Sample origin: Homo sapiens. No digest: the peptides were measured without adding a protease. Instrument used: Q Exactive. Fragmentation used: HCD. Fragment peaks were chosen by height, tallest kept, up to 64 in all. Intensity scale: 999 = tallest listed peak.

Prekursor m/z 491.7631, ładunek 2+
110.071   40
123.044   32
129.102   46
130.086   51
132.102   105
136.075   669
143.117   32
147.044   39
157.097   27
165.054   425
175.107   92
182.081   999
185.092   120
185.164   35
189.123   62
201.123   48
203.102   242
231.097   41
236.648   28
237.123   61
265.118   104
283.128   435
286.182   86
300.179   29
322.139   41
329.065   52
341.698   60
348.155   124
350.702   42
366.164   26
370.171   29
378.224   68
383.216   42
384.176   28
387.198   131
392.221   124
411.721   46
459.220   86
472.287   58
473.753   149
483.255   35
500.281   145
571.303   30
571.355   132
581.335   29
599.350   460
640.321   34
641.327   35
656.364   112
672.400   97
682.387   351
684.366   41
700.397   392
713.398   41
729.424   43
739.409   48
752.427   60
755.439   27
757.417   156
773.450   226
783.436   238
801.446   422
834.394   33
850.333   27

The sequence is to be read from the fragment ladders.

A neutral mass of 981.512 Da follows from the precursor at m/z 491.7631 with charge 2+.

y series (read from the C-terminus; start 19.018, water plus a proton):
y1 182.081: +163.063 = Y
y2 283.128: +101.047 = T
y3 384.176: +101.048 = T
y 752.427: +368.251 = a gap, not read here
How far from the last y ion to MH+? 230.09 = a gap, perhaps E + T, or M + V

b series, N-terminal end first, starting from the mass of a proton (1.007):
b2 231.097: +230.090 = a gap, perhaps E + T, or M + V
b3 387.198: +156.101 = R
b4 500.281: +113.083 = L/I
b5 599.350: +99.069 = V
b6 700.397: +101.047 = T
b7 801.446: +101.049 = T
Step from the final b ion to the whole peptide (MH+ - H2O): 163.06 = Y

Combined: [gap 230.090]RLVTTY. These steps give only the mass of each gap. L is written for L/I.

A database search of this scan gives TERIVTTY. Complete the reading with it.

Gap 230.090 -> TE (230.090)
Peptide mass: 981.513 Da (calculated).

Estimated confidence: secure
Explained peaks: 182.081 is y1 | 136.075 is immonium Y | 599.350 is b5 | 283.128 is y2 | 801.446 is b7 | 700.397 is b6 | 682.387 is b6-H2O | 203.102 is a2 | 783.436 is b7-H2O | 773.450 is a7 | 500.281 is b4 | 571.355 is a5 | 387.198 is b3 | 392.221 is b7-H2O(2+) | 265.118 is y2-H2O | 672.400 is a6 | 752.427 is y6 | 341.698 is b6-H2O(2+) | 472.287 is a4 | 201.123 is VT internal | 350.702 is b6(2+) | 231.097 is b2 | 483.255 is prec-NH3(2+) | 581.335 is b5-H2O | 370.171 is b3-NH3 | 300.179 is b5(2+) | 384.176 is y3 | 366.164 is y3-H2O